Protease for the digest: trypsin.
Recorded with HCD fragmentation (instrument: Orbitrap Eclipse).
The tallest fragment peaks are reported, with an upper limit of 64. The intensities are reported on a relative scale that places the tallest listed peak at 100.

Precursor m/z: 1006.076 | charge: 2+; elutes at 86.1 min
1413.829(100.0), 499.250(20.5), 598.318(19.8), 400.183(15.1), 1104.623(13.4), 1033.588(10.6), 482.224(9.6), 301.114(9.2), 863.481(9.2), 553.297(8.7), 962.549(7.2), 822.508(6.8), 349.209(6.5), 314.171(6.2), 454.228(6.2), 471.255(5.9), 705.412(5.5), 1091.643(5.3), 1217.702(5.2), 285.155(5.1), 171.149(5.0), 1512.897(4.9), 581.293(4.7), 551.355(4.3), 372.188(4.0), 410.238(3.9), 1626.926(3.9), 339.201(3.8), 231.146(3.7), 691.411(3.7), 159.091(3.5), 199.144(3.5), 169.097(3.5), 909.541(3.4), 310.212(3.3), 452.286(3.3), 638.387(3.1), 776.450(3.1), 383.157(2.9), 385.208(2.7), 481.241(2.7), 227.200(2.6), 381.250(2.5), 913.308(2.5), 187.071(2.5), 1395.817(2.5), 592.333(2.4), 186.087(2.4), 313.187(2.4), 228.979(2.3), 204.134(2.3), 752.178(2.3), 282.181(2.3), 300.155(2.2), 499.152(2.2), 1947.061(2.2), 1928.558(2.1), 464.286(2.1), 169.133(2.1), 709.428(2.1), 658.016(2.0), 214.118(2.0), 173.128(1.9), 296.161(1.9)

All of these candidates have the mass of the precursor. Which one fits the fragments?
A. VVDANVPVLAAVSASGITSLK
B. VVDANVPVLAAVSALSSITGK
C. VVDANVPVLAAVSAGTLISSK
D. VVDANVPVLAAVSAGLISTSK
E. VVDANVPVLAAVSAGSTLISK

Candidate B. Counting the matched b and y ions gives 15 for A, 17 for B, 15 for C, 15 for D and 15 for E.

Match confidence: 99%
Peak annotations: a2 (171.149) | internal-AN (186.087) | internal-DA (187.071) | b2 (199.144) | y2 (204.134) | internal-NV (214.118) | internal-ANV (285.155) | b3-18 (296.161) | internal-DAN (301.114) | internal-PVL (310.212) | b3 (314.171) | internal-PVLA (381.250) | b4 (385.208) | internal-VDAN (400.183) | internal-NVPV (410.238) | internal-PVLAA (452.286) | a5 (471.255) | b5-18 (481.241) | b5-17 (482.224) | b5 (499.250) | internal-PVLAAV (551.355) | b6-17 (581.293) | y6 (592.333) | b6 (598.318) | y7 (705.412) | y8 (776.450) | y9 (863.481) | y10 (962.549) | y11 (1033.588) | y12 (1104.623) | y13 (1217.702) | y15-18 (1395.817) | y15 (1413.829) | y16 (1512.897) | y17 (1626.926)